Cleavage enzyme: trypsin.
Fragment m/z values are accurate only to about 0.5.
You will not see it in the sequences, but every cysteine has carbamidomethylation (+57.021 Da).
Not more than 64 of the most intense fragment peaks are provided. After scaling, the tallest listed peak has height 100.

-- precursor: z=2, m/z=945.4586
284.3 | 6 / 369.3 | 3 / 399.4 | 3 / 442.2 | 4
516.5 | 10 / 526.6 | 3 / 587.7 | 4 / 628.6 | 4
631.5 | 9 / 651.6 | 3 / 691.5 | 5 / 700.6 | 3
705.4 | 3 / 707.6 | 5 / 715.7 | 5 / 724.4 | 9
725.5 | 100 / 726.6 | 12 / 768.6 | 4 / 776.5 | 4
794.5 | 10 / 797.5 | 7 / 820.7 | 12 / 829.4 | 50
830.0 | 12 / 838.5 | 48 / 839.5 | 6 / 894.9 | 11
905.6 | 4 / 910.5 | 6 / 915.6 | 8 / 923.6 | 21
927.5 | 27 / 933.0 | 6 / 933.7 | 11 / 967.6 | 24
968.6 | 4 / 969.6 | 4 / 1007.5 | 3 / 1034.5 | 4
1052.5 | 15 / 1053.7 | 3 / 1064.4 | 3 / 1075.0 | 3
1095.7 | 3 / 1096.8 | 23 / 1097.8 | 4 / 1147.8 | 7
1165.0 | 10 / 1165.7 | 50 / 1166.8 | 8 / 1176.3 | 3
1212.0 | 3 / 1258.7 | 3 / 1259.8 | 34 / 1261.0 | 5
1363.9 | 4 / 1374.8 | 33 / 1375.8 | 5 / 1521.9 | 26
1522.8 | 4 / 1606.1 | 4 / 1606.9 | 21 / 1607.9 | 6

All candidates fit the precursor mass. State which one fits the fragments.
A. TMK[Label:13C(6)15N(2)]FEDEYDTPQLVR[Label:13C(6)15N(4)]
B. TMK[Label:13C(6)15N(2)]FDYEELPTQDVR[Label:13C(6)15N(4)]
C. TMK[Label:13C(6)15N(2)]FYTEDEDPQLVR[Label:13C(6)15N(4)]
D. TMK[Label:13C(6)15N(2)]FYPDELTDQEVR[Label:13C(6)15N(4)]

Select B (TMK[Label:13C(6)15N(2)]FDYEELPTQDVR[Label:13C(6)15N(4)]). The b and y ions that match come to 11 for A, 22 for B, 9 for C and 10 for D.

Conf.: 99%
Fragment matches:
m/z 725.5: y6
m/z 1165.7: b9
m/z 829.4: y13^2+
m/z 838.5: y7
m/z 1259.8: y10
m/z 1374.8: y11
m/z 1521.9: y12
m/z 967.6: y8
m/z 1096.8: y9
m/z 923.6: b7
m/z 1606.9: b13
m/z 1052.5: b8
m/z 820.7: y7-H2O or y13-H2O^2+
m/z 726.6: y6 13C
m/z 794.5: b6
m/z 516.5: b4
m/z 631.5: b5
m/z 1166.8: b9 13C
m/z 1147.8: b9-H2O
m/z 284.3: y2
m/z 1607.9: b13 13C
m/z 839.5: y7 13C
m/z 1375.8: y11 13C
m/z 1261.0: y10 13C
m/z 707.6: y6-H2O
m/z 905.6: b7-H2O
m/z 1363.9: b11
m/z 1522.8: y12 13C
m/z 968.6: y8 13C
m/z 776.5: b6-H2O
m/z 1097.8: y9 13C
m/z 628.6: y5
m/z 399.4: y3
m/z 1053.7: b8 13C
m/z 369.3: b3